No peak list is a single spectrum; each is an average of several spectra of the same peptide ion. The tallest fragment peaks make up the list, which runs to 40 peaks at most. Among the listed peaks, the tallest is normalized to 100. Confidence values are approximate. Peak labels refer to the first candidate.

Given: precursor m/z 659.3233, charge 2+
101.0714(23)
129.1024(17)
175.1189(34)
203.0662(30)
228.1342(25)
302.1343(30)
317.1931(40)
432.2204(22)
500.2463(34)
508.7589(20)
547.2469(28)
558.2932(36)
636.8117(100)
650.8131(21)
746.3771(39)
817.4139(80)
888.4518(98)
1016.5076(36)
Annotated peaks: y1 +R 175.1189, y3 +AA 317.1931, y4 +D 432.2204, y5 +D 547.2469, y6 +K(+71.04) 746.3771, y7 +A 817.4139, y8 +A 888.4518, y9 +Q 1016.5076, y9^2 508.7589, y10^2 +V 558.2932, b2 +SD 203.0662, b3 +V 302.1343, y9-NH3^2 500.2463, prec-NH3^2 650.8131, int VQ 228.1342, Q immonium 101.0714
Ranking: {"SDVQAAK(+71.04)DDAAR": "99%"}
PTMs: propionamide on K7 | Cleavages seen: 9 of 11 | From protein: Major outer membrane lipoprotein Lpp (lpp, P69776) | Species: Escherichia coli

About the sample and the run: Species sampled: Escherichia coli. Fragmentation type: HCD.